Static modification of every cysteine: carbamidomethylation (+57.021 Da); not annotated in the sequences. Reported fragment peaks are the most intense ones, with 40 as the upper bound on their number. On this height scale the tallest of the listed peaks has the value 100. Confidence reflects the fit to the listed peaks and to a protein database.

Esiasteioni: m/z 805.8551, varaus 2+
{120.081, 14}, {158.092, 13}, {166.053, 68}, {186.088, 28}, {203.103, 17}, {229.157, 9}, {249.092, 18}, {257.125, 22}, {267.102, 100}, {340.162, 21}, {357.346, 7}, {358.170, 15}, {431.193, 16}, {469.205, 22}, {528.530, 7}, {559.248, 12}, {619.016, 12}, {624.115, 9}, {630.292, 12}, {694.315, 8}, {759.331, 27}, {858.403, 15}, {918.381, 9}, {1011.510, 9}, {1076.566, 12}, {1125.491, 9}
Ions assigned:
166.053,y(1)+
267.102,y(2)+
694.315,y(6)+
186.088,b(2)+
257.125,b(3)+
358.170,b(4)+
203.103,y(2)-CH4SO+
249.092,y(2)-H2O+
340.162,b(4)-H2O+
469.205,b(5)-H2O+
158.092,a(2)+
431.193,internal-EPFG
559.248,internal-PFGEQ
630.292,internal-PFGEQA
120.081,imm. F
Peptide matches:
1. NAATEPFGEQAEVTM[Oxidation] | 90%
Share of listed intensity explained: 75%; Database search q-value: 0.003

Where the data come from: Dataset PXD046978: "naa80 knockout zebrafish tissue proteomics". The analysed material came from Danio rerio. The sample: material: gut; genotype: wild type. Digest: trypsin. Fragmentation: HCD; instrument: Orbitrap Exploris 480.